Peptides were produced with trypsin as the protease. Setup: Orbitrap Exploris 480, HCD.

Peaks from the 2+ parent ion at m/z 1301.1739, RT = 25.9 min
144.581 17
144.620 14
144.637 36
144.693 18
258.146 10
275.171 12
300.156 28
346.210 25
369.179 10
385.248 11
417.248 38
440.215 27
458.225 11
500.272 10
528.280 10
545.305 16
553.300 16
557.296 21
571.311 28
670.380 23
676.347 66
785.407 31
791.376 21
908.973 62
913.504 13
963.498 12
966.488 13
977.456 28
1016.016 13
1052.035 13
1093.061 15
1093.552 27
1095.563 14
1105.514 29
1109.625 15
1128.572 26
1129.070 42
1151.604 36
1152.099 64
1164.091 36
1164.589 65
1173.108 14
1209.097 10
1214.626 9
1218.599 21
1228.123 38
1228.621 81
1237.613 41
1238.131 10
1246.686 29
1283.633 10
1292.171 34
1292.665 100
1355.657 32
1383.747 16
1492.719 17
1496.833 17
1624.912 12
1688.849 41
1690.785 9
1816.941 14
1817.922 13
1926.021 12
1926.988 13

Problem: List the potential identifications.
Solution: {"IADLSAVDKPVHHIQWDMQAAQK": "firm"}

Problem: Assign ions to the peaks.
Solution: 275.171 is y2 +QK, 346.210 is y3 +A, 417.248 is y4 +A, 545.305 is y5 +Q, 676.347 is y6 +M, 791.376 is y7 +D, 977.456 is y8 +W, 1105.514 is y9 +Q, 1218.599 is y10 +I, 1355.657 is y11 +H, 1492.719 is y12 +H, 1688.849 is y14 +PV, 1816.941 is y15 +K, 908.973 is y15++, 966.488 is y16++ +D, 1016.016 is y17++ +V, 1151.604 is y20++ +LSA, 300.156 is b3 +IAD, 500.272 is b5 +LS, 571.311 is b6 +A, 670.380 is b7 +V, 785.407 is b8 +D, 913.504 is b9 +K, 1109.625 is b11 +PV, 1246.686 is b12 +H, 1383.747 is b13 +H, 1496.833 is b14 +I, 963.498 is b17++ +QWD, 1093.061 is b19++ +MQ, 1128.572 is b20++ +A, 1164.091 is b21++ +A, 1228.123 is b22++ +Q, 258.146 is y2-NH3, 528.280 is y5-NH3, 553.300 is b6-H2O, 1292.171 is parent-H2O++, 1292.665 is parent-NH3++, 1129.070 is b20++ isotope, 1152.099 is y20++ isotope, 1164.589 is b21++ isotope, 1228.621 is b22++ isotope

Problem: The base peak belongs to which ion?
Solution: m/z 1292.665: parent-NH3++, the whole peptide after loss of ammonia.

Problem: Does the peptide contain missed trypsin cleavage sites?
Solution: Zero.

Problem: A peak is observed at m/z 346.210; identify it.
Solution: m/z 346.210 is y3: the last 3 residues (AQK), charge 1+.